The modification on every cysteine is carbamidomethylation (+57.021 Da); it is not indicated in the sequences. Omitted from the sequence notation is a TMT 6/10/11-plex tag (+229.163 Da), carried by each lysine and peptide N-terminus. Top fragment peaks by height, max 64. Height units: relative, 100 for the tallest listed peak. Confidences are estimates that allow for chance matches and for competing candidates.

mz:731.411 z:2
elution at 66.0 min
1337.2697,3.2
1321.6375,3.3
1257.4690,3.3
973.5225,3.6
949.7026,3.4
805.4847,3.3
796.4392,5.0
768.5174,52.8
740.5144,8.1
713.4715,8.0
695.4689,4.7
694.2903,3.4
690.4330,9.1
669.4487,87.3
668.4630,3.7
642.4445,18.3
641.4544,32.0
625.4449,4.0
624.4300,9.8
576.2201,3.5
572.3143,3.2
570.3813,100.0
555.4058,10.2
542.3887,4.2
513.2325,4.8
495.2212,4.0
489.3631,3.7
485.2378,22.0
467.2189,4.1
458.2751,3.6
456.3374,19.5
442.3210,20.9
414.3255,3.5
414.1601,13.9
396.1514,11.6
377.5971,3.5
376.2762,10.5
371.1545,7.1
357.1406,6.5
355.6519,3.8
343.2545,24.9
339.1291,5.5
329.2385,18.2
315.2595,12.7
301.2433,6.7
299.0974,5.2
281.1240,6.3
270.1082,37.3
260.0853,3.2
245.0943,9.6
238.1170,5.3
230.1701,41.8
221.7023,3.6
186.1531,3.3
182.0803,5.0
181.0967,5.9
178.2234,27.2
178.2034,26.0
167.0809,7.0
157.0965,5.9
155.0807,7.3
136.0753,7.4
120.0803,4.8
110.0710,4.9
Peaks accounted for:
- y1, 182.0803
- b1, 343.2545
- b2, 456.3374
- b3, 570.3813
- b4, 669.4487
- b5, 768.5174
- a1, 315.2595
- a3, 542.3887
- a4, 641.4544
- GDS internal, 260.0853
- PGD internal, 270.1082
- PGDS internal, 357.1406
- PGDSG internal, 414.1601
- PGDSGV internal, 513.2325
- Y immonium, 136.0753
- cleaved tag, 230.1701
Peptide call: IINVVPGDSGVY
Probability correct: 0.98
Alternatives: n/a
Elemental formula: C64[13C]4H109N14[15N]O20
Backbone bonds with an ion: 6 of 11
From protein: Titin (Ttn, A2ASS6)
Observed mass: 1460.807 Da
Termini: one end was not made by the enzyme
Order not shown by the fragments: P6-V11

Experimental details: Taxon: Mus musculus. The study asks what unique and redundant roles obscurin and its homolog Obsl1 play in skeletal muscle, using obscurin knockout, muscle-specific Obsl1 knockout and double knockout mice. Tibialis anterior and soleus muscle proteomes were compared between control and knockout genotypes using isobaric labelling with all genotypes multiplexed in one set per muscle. Sample conditions: run type: fraction series; material: tibialis anterior muscle. enzyme=trypsin. Spectra were recorded on LTQ Orbitrap Elite using HCD fragmentation.